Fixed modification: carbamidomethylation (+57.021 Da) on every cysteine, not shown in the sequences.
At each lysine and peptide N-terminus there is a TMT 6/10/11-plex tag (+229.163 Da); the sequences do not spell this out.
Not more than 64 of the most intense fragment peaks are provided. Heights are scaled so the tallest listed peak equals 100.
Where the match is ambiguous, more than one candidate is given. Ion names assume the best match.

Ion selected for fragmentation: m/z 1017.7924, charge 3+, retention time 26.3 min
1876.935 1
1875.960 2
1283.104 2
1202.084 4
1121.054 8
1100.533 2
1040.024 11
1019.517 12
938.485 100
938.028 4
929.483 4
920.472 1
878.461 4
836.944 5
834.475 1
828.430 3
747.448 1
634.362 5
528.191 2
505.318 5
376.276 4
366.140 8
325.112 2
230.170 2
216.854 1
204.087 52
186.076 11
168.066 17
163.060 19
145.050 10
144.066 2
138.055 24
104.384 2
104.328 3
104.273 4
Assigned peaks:
mz,ion
376.276,y1
505.318,y2
634.362,y3
747.448,y4
834.475,y5
138.055,HexNAc fragment oxonium
144.066,HexNAc fragment oxonium
168.066,HexNAc-2H2O oxonium
186.076,HexNAc-H2O oxonium
204.087,HexNAc oxonium
366.140,HexHexNAc oxonium
528.191,Hex2HexNAc oxonium
836.944,Y0++
938.485,Y1++
1040.024,Y2++
1121.054,Y3++
1202.084,Y4++
1283.104,Y5++
1875.960,Y1
230.170,whole tag
First choice: FN[Glycan:HexNAc2Hex6]SSSSSLEEK
Est. probability: 0.90
Runners-up: nothing close
Modifications: an N-glycan of composition HexNAc2Hex6 on N2
Elemental formula: C118[13C]8H205N17[15N]2O66
Precursor mass error: +2.5 ppm
Cleavages seen: 5 of 10
Protein: Nucleotide exchange factor SIL1 (Sil1, Q6P6S4)
Position in protein: 196-206

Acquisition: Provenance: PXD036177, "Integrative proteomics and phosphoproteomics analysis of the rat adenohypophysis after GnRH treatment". The biological material was derived from Rattus norvegicus. Sample details: material: adenohypophysis; multiplexed conditions: negative control and GnRH (gonadorelin) treated. The enzyme used for digestion was trypsin. Instrument: Q Exactive HF, HCD.